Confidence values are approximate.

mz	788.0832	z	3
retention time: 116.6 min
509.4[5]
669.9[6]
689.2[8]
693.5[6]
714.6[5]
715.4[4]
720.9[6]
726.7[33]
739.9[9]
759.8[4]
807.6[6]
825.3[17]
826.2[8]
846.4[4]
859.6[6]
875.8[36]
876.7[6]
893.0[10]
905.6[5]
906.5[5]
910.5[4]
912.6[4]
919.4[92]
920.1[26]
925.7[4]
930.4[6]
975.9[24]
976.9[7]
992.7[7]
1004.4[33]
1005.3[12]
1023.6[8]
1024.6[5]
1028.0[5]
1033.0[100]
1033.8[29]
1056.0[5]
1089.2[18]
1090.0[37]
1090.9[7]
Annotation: 693.5 y6; 992.7 y9; 825.3 y16++; 875.8 y17++; 919.4 y18++; 975.9 y19++; 1004.4 y20++; 1033.0 y21++; 1089.2 y22++; 726.7 y22+++; 1023.6 y21-H2O++
Candidate: GQLGGLSTATADAVKALDAFGKDR
P(correct): 90%
Modifications: none
Elemental formula: C101H168N30O35
Intensity explained: 60%
Bonds covered: 9 of 23
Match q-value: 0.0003
Protein: Methylmalonyl Co-A mutase-associated GTPase MeaB (meaB, A0A558G8S4)
Taxon: Haloferax volcanii
Precursor neutral mass: 2361.228 Da
Stretches of unproven order: G1-Q2, A9-K15, A16-D18, A19-R24

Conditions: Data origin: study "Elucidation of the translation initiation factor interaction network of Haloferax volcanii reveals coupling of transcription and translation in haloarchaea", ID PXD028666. The sample under study is from Haloferax volcanii. Recorded for this sample: material: cytoplasmic extract, nickel affinity eluate; extract: His6-tag co-affinity isolation, tryptic digest. The protease here was trypsin. MS/MS on LTQ Orbitrap Velos, fragmentation by CID. Expect fragment mass errors of up to 0.5 m/z.